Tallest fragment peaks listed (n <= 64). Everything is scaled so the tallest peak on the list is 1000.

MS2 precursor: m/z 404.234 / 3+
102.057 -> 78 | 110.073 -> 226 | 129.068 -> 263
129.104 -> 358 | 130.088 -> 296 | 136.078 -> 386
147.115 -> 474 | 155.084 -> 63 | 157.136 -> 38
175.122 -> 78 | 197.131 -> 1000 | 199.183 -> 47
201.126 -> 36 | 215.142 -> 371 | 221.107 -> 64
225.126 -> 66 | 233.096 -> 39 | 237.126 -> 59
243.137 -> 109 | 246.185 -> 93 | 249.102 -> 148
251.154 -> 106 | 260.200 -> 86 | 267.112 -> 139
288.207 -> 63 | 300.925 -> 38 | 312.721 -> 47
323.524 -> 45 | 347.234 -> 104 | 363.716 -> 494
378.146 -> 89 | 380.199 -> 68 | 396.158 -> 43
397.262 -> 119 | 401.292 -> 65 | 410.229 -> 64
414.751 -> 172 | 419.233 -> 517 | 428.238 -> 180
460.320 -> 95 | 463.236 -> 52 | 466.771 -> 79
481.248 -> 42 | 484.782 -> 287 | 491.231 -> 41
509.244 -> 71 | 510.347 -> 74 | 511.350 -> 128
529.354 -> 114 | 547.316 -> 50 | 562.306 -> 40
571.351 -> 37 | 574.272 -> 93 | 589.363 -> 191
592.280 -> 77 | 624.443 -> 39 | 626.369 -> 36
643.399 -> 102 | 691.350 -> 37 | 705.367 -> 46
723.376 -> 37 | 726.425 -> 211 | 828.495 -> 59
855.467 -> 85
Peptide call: EIIEHELTVK
Est. probability: 99%
Formula: C54H91N13O18; Calculated monoisotopic mass: 1209.6605 Da; Cleavages seen: 8 of 9; Source protein: DNA-binding protein Spo0J-like (noc, A0A1D2JYU8); Protein positions: 205-214; Taxon: Brochothrix thermosphacta; Order not fixed by the main ion series: E1-I2
Labelled peaks:
102.057 -> 78 (a1) | 110.073 -> 226 (immonium H) | 129.068 -> 263 (none)
129.104 -> 358 (y1-H2O) | 130.088 -> 296 (y1-NH3) | 136.078 -> 386 (none)
147.115 -> 474 (y1) | 155.084 -> 63 (none) | 157.136 -> 38 (none)
175.122 -> 78 (none) | 197.131 -> 1000 (none) | 199.183 -> 47 (none)
201.126 -> 36 (int. TV) | 215.142 -> 371 (a2) | 221.107 -> 64 (none)
225.126 -> 66 (b2-H2O) | 233.096 -> 39 (none) | 237.126 -> 59 (none)
243.137 -> 109 (b2) | 246.185 -> 93 (y2) | 249.102 -> 148 (int. EH-H2O)
251.154 -> 106 (none) | 260.200 -> 86 (none) | 267.112 -> 139 (int. EH)
288.207 -> 63 (none) | 300.925 -> 38 (none) | 312.721 -> 47 (none)
323.524 -> 45 (y8³⁺) | 347.234 -> 104 (y3) | 363.716 -> 494 (y6²⁺)
378.146 -> 89 (int. EHE-H2O) | 380.199 -> 68 (int. IEH) | 396.158 -> 43 (int. EHE)
397.262 -> 119 (none) | 401.292 -> 65 (none) | 410.229 -> 64 (none)
414.751 -> 172 (none) | 419.233 -> 517 (y7-H2O²⁺) | 428.238 -> 180 (y7²⁺)
460.320 -> 95 (y4) | 463.236 -> 52 (none) | 466.771 -> 79 (none)
481.248 -> 42 (int. HELT) | 484.782 -> 287 (y8²⁺) | 491.231 -> 41 (none)
509.244 -> 71 (int. IEHE) | 510.347 -> 74 (none) | 511.350 -> 128 (none)
529.354 -> 114 (none) | 547.316 -> 50 (none) | 562.306 -> 40 (none)
571.351 -> 37 (y5-H2O) | 574.272 -> 93 (none) | 589.363 -> 191 (y5)
592.280 -> 77 (none) | 624.443 -> 39 (none) | 626.369 -> 36 (none)
643.399 -> 102 (none) | 691.350 -> 37 (none) | 705.367 -> 46 (none)
723.376 -> 37 (none) | 726.425 -> 211 (y6) | 828.495 -> 59 (none)
855.467 -> 85 (y7)

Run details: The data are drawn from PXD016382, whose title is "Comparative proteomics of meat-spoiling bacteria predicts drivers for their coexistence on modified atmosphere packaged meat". Sample details: material: bacterial cells; medium: meat simulation medium; time: exponential growth phase. The sample was digested using trypsin. MS instrument: Q Exactive HF-X | fragmentation: HCD.